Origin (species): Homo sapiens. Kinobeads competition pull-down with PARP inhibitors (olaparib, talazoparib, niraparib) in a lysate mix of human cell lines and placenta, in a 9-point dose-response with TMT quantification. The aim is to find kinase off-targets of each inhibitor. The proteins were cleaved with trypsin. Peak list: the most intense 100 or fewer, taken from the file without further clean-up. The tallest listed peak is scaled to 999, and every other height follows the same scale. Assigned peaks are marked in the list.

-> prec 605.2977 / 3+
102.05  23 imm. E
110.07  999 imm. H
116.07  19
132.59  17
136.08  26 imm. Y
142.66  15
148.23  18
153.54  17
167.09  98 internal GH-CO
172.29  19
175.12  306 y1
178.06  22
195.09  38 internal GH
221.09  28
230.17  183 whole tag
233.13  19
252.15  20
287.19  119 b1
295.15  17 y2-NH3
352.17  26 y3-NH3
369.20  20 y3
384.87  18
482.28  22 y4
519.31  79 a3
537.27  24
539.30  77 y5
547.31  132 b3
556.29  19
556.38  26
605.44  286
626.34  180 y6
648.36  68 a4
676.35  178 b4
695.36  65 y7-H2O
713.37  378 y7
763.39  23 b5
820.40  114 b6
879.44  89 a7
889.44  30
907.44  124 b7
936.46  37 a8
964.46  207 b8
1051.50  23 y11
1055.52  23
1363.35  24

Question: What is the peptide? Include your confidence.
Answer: [TMT6plex]-GPYESGSGHSSGLGHR
Confidence in the match: 99%

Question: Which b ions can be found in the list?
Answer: b1, b3, b4, b5, b6, b7 and b8.

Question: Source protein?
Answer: Hornerin (HRNR, Q86YZ3), residues 1038 to 1053.

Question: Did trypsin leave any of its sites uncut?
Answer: No missed sites.